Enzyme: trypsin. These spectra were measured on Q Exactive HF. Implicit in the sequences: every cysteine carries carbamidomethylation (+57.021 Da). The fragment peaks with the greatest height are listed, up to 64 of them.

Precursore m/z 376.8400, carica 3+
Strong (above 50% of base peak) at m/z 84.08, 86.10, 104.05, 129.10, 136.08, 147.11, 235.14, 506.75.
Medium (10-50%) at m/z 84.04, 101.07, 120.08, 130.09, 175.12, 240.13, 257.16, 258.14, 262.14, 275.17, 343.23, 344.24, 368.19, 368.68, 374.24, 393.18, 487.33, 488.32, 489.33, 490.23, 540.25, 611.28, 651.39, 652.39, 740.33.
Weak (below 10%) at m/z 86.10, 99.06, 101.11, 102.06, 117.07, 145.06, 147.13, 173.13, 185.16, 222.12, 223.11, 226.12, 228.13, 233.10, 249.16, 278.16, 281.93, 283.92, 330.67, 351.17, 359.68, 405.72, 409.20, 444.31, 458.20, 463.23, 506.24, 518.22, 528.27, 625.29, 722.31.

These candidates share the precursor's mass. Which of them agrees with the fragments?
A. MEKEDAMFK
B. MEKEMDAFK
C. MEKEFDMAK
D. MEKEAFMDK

Option D.

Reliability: 99%
Fragment ions:
y1-H2O 129.10
imm. K-NH3 84.08
imm. M 104.05
y1 147.11
imm. F 120.08
y2 262.14
y1-NH3 130.09
y3 393.18
y6 740.33
y5 611.28
y4 540.25
y8-H2O 2+ 490.23
imm. E-H2O 84.04
b4 518.22
imm. E 102.06
a2 233.10
imm. K 101.11